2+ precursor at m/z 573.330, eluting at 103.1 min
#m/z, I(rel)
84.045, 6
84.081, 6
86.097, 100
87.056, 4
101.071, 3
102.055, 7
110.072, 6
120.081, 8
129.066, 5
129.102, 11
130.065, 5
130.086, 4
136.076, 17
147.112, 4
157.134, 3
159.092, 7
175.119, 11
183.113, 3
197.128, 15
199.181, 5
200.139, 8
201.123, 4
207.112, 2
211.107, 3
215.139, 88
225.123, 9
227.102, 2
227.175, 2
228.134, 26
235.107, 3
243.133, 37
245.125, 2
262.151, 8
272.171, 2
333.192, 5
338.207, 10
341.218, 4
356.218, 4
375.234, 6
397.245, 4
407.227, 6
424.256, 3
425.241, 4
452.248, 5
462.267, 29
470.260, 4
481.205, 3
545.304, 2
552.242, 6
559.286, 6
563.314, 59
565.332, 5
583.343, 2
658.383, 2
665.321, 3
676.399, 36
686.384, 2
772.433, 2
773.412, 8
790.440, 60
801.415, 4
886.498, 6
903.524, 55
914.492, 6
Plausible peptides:
* EILNLTSLSR (prob. 99%)
Chemical formula: C49H88N14O17
Cleavages seen: 8 of 9
Residues the ladder does not order: E1-I2
Annotation: imm(L/I) at 86.097; a2 at 215.139; y7 at 790.440; y5 at 563.314; y8 at 903.524; b2 at 243.133; y6 at 676.399; y4 at 462.267; internal LN at 228.134; y1 at 175.119; b3-H2O at 338.207; b2-H2O at 225.123; y7-NH3 at 773.412; internal LN-CO at 200.139; y2 at 262.151; a1 at 102.055; imm(E-H2O) at 84.045; y3 at 375.234; y8-NH3 at 886.498; b4-H2O at 452.248; b5-H2O at 565.332; internal IL-CO at 199.181; imm(N) at 87.056; b4 at 470.260; internal SL at 201.123; b3 at 356.218; internal ILN at 341.218; internal SL-H2O at 183.113; y2-NH3 at 245.125; internal IL at 227.175; y5-H2O at 545.304; y6-H2O at 658.383; b5 at 583.343; y7-H2O at 772.433
Apparently also in the isolation window: DLHDAIASGNYPEWK (3+), giving y1 at 147.112; y2 at 333.192; b4 at 481.205; b5 at 552.242; y4 at 559.286; b6 at 665.321

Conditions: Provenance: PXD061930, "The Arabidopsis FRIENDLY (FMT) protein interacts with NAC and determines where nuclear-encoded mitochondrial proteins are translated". The sample originates from Arabidopsis thaliana. The peptides come from proteins digested with trypsin. Recorded on Q Exactive Plus.